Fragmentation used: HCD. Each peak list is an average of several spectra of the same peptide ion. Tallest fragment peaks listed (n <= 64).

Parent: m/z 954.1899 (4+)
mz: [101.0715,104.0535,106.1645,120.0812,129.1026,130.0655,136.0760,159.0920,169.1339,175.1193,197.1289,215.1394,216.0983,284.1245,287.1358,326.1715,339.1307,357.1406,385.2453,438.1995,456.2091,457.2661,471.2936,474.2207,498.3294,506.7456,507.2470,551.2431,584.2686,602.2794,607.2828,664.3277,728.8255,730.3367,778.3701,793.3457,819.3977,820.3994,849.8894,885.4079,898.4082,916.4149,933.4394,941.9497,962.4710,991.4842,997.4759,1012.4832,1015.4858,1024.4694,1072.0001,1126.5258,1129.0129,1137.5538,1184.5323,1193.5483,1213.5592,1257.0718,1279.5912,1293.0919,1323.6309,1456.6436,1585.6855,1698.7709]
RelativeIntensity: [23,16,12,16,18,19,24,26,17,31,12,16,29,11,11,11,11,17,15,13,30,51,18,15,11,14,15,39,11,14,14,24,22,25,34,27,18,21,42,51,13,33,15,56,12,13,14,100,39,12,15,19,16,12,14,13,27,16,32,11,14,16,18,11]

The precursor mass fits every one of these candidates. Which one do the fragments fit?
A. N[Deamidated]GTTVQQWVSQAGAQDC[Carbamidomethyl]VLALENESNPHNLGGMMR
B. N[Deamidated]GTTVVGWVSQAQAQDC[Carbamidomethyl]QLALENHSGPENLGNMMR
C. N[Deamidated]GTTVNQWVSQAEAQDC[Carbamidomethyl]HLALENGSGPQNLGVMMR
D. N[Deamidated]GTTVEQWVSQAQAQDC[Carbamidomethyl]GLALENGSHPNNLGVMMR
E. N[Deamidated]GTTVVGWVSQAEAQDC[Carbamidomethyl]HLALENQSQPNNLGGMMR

Which one? A, N[Deamidated]GTTVQQWVSQAGAQDC[Carbamidomethyl]VLALENESNPHNLGGMMR.

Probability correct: 99%
Identified fragments:
mz,ion
101.0715,Q immonium
104.0535,M immonium
159.0920,W immonium
175.1193,y1
216.0983,int(SQ)
287.1358,int(SQA)
357.1406,b4-18
456.2091,b5-18
474.2207,b5
506.7456,y9^2+
507.2470,y9^2+ M+1
551.2431,y5
584.2686,b6-18
602.2794,b6
607.2828,y11^2+
664.3277,y6
728.8255,y13^2+
730.3367,b7
778.3701,y7
793.3457,y14^2+
849.8894,y15^2+
885.4079,y16^2+
898.4082,b8-18
916.4149,b8
933.4394,y17-17^2+
941.9497,y17^2+
991.4842,y18^2+
997.4759,b9-18
1012.4832,y9
1015.4858,b9
1126.5258,y10
1129.0129,y20^2+
1184.5323,y21-17^2+
1213.5592,y11
1257.0718,y23^2+
1456.6436,y13
1585.6855,y14
1698.7709,y15